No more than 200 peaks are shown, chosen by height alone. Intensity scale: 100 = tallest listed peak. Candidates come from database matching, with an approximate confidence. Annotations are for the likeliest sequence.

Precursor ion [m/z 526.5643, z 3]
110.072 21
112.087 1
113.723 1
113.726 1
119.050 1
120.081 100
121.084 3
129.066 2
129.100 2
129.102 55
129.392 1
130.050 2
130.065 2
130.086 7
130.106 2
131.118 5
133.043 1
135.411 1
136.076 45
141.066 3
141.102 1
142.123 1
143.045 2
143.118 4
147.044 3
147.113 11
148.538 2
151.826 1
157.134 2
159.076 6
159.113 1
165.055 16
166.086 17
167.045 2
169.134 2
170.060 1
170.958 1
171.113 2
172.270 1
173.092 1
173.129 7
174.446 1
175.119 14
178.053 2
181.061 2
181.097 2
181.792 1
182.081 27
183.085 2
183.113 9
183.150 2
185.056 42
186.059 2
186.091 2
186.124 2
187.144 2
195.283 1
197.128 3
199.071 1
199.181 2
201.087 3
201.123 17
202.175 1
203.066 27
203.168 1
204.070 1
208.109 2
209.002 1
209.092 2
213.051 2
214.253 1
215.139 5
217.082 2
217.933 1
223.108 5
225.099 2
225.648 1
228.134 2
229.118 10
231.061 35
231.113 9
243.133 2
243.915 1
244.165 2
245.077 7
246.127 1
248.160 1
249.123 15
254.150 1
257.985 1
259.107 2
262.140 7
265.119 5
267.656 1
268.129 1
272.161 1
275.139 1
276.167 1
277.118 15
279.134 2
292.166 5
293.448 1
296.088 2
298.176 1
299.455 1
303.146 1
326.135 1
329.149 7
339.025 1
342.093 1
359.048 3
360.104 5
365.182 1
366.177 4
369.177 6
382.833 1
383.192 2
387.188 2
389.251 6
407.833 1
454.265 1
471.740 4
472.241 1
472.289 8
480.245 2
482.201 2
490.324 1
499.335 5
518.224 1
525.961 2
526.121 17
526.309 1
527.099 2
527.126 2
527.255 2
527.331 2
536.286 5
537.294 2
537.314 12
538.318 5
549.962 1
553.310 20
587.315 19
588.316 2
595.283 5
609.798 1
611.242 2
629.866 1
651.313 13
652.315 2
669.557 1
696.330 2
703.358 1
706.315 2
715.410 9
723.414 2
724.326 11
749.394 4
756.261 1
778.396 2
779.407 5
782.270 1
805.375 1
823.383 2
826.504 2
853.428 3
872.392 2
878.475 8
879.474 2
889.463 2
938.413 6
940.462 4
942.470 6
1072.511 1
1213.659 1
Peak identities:
- y1 +R, 175.12
- y2 +T, 276.17
- y3 +L, 389.25
- y4 +M[Oxidation], 536.29
- y5 +D, 651.31
- y6 +K, 779.41
- y7 +Y, 942.47
- y7++, 471.74
- y9++ +FE, 609.80
- b2 +DD, 231.06
- b3 +E, 360.10
- y3-H2O++, 186.12
- y4-CH4SO, 472.29
- y5-CH4SO, 587.32
- y6-CH4SO, 715.41
- y7-CH4SO, 878.48
- b2-H2O, 213.05
- b3-H2O, 342.09
- a2, 203.07
- imm. R-NH3, 112.09
- imm. F, 120.08
- imm. Y, 136.08
- imm. F M+1, 121.08
- a2 M+1, 204.07
- y7++ M+1, 472.24
- y4 M+1, 537.29
- y5-CH4SO M+1, 588.32
- y5 M+1, 652.32
- y7-CH4SO M+1, 879.47
Call: DDEFEYKDM[Oxidation]LTR
Certainty: 99%
Modified residues: oxidation on M9 | Precursor mass error: -0.3 ppm | Precursor neutral mass: 1576.671 Da | Residues the ladder does not order: F4-E5

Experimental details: Peptides were produced with trypsin as the protease. Acquired on Q Exactive.